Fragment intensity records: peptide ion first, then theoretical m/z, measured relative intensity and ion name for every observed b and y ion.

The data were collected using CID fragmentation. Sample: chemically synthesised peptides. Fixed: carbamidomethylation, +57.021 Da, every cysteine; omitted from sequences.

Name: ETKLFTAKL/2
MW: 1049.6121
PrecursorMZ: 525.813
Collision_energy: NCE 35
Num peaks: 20
231.098 2 b2
260.197 9 y2
290.179 2 y5^2
310.176 14 b5^2
331.234 4 y3
346.721 6 y6^2
359.193 3 b3
396.219 5 b7^2
410.768 6 y7^2
432.282 14 y4
460.266 77 b8^2
461.292 100 y8^2
472.277 6 b4
579.350 16 y5
619.345 3 b5
692.434 17 y6
720.393 2 b6
791.430 8 b7
820.529 5 y7
919.525 15 b8

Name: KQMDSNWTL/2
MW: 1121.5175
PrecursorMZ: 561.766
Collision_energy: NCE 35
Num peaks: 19
233.150 32 y2
252.118 1 b4^2
257.161 1 b2
295.634 1 b5^2
352.655 1 b6^2
388.201 9 b3
419.229 8 y3
445.695 14 b7^2
496.219 100 b8^2
503.228 10 b4
533.272 6 y4
590.260 5 b5
620.304 4 y5
704.303 13 b6
735.331 6 y6
866.371 4 y7
890.383 68 b7
991.430 27 b8
994.430 1 y8

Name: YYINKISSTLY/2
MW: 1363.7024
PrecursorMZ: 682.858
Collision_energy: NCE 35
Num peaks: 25
295.165 31 y2
327.134 75 b2
396.213 7 y3
398.224 1 b6^2
406.232 1 y7^2
440.218 23 b3
441.740 2 b7^2
463.253 1 y8^2
483.245 28 y4
485.256 3 b8^2
535.779 45 b9^2
554.261 20 b4
570.277 24 y5
592.322 84 b10^2
601.327 5 y10^2
683.361 1 y6
795.440 69 b6
811.456 19 y7
882.472 62 b7
925.499 67 y8
969.504 18 b8
1038.583 100 y9
1070.552 64 b9
1183.636 32 b10
1201.646 3 y10

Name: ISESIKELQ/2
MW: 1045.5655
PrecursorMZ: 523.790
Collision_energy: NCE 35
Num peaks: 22
147.076 1 y1
201.123 33 b2
259.153 1 y4^2
260.160 8 y2
329.692 1 b6^2
330.166 6 b3
359.211 1 y6^2
389.203 5 y3
394.213 1 b7^2
417.198 17 b4
423.732 9 y7^2
450.755 5 b8^2
467.248 10 y8^2
517.298 69 y4
530.282 6 b5
630.382 36 y5
658.377 5 b6
717.414 73 y6
787.420 15 b7
846.457 90 y7
900.504 100 b8
933.489 40 y8

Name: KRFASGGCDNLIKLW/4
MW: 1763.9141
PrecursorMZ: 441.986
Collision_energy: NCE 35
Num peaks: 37
143.105 1 b2^2
144.762 1 b3^3
197.452 1 b5^3
205.097 4 y1
216.459 1 b6^3
216.640 1 b3^2
280.184 4 y4^2
285.203 1 b2
288.810 1 b8^3
318.181 3 y2
324.185 1 b6^2
327.152 1 b9^3
336.726 5 y5^2
352.696 1 b7^2
365.166 21 b10^3
393.747 12 y6^2
402.861 48 b11^3
432.272 1 b3
432.711 1 b8^2
446.276 9 y3
451.261 1 y7^2
490.224 4 b9^2
503.309 1 b4
531.276 1 y8^2
546.280 1 y14^3
547.246 100 b10^2
559.360 54 y4
588.298 1 y10^2
603.788 14 b11^2
660.330 1 b12^2
667.332 1 y12^2
672.444 7 y5
704.384 1 b7
724.377 1 b13^2
780.919 1 b14^2
786.487 1 y6
979.441 1 b9

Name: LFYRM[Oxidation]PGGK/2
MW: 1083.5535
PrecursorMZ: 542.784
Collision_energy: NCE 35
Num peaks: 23
179.608 1 y4^2
204.134 10 y2
253.126 1 y5^2
261.156 38 y3
261.160 38 b2
331.176 2 y6^2
358.208 52 y4
364.183 3 b5^2
412.708 64 y7^2
412.710 64 b6^2
424.223 7 b3
441.221 15 b7^2
469.731 9 b8^2
486.242 52 y8^2
505.244 14 y5
580.324 23 b4
661.345 30 y6
727.360 55 b5
824.408 100 y7
824.412 100 b6
881.434 20 b7
938.455 33 b8
971.477 7 y8

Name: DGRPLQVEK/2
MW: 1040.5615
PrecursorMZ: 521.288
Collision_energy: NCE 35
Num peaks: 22
147.113 1 y1
173.056 1 b2
252.145 1 y4^2
270.150 1 b5^2
276.155 5 y2
329.157 6 b3
334.180 4 b6^2
357.213 1 y6^2
375.224 6 y3
383.714 3 b7^2
426.210 1 b4
435.264 1 y7^2
448.235 2 b8^2
463.775 100 y8^2
503.282 3 y4
539.294 3 b5
616.366 1 y5
667.352 16 b6
713.419 13 y6
766.421 21 b7
869.520 1 y7
895.463 28 b8

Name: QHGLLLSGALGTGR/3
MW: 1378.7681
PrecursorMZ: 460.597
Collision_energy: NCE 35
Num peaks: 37
162.077 1 b3^2
167.098 1 y3^2
175.119 1 y1
232.140 3 y2
252.150 3 y5^2
266.125 1 b2
275.161 1 b5^2
287.669 1 y6^2
316.180 1 y7^2
323.146 1 b3
331.703 2 b6^2
333.188 6 y3
359.696 3 y8^2
375.219 3 b7^2
390.210 63 y4
403.730 2 b8^2
416.238 1 y9^2
436.230 1 b4
439.248 27 b9^2
472.780 1 y10^2
495.790 100 b10^2
503.294 9 y5
524.301 12 b11^2
529.322 1 y11^2
549.314 1 b5
574.331 5 y6
574.825 5 b12^2
603.336 1 b13^2
626.362 1 y13^2
631.352 2 y7
662.398 2 b6
718.384 1 y8
749.430 1 b7
806.452 1 b8
831.468 1 y9
877.489 8 b9
990.573 1 b10

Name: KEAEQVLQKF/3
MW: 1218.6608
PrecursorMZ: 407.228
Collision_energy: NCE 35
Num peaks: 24
165.095 1 b3^2
166.086 18 y1
211.624 1 y3^2
229.616 2 b4^2
258.145 3 b2
268.166 40 y4^2
293.645 43 b5^2
294.181 43 y2
317.700 24 y5^2
329.182 28 b3
343.179 68 b6^2
381.729 4 y6^2
399.721 23 b7^2
422.240 47 y3
446.250 1 y7^2
458.225 10 b4
463.751 6 b8^2
527.798 45 b9^2
535.324 100 y4
586.283 57 b5
634.392 20 y5
685.352 31 b6
798.436 1 b7
926.494 1 b8